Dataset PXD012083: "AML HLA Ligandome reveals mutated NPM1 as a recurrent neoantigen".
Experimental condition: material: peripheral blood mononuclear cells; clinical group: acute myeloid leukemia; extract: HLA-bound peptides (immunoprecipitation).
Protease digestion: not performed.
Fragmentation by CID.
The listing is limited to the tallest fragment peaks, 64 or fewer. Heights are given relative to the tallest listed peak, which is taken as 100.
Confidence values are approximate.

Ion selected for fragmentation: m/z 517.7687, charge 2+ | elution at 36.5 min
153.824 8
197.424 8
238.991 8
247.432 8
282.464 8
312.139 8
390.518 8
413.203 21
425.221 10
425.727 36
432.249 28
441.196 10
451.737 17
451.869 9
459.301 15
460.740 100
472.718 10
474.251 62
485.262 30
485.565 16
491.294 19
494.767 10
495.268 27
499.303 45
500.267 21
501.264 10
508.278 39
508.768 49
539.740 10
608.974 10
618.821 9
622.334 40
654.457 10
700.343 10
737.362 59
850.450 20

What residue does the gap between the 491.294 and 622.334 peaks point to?
The interval measures 131.040 and matches methionine (M), residue mass 131.040.

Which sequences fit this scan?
{"SPIDMTSKR": "99%"}

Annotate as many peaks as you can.
  413.20 b4+
  425.73 y7++
  474.25 y8++
  491.29 y4+
  508.77 prec-H2O++
  622.33 y5+
  737.36 y6+
  850.45 y7+

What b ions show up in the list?
b4.

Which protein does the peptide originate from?
Nuclear factor interleukin-3-regulated protein (NFIL3, Q16649), residues 353 to 361.

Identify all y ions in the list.
y4, y5, y6, y7 and y8.

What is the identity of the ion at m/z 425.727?
What appears at m/z 425.727 is y7++, namely the last 7 residues (IDMTSKR), charge 2+.